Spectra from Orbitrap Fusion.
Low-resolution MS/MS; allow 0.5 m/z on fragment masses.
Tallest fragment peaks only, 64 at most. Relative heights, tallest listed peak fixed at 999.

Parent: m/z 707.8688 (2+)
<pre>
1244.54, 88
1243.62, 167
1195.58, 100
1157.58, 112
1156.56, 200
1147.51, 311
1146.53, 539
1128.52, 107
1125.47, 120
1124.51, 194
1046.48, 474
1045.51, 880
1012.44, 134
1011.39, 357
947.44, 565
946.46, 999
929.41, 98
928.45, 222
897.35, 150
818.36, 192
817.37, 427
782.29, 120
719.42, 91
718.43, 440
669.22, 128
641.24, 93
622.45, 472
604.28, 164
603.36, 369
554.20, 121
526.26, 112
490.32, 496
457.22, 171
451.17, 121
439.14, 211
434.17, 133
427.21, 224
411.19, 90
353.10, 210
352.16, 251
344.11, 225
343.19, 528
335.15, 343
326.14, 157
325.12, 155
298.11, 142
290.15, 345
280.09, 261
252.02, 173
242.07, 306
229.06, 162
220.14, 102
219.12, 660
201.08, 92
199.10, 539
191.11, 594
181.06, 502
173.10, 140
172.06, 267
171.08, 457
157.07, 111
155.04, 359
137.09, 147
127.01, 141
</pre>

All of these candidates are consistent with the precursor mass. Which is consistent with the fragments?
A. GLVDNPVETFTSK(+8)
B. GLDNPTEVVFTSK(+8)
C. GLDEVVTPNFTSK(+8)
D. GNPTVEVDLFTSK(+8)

D - GNPTVEVDLFTSK(+8). The b and y ions that match come to 7 for A, 8 for B, 9 for C and 13 for D.

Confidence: 0.99
Fragment assignments:
  946.46 y8
  1045.51 y9
  947.44 y8 isotope
  1146.53 y10
  343.19 y3
  490.32 y4
  1046.48 y9 isotope
  622.45 y11^2+
  718.43 y6
  817.37 y7
  603.36 y5
  155.04 y1 or b2-17
  1147.51 y10 isotope
  242.07 y2
  172.06 b2
  352.16 b4-18
  928.45 y8-18
  1156.56 b11-17
  818.36 y7 isotope
  252.02 b3-17
  1243.62 y11
  604.28 y5 isotope
  326.14 y3-17
  325.12 y3-18
  137.09 y1-18
  451.17 b5-18
  1157.58 b11-17 isotope
  1128.52 y10-18
  719.42 y6 isotope
  1244.54 y11 isotope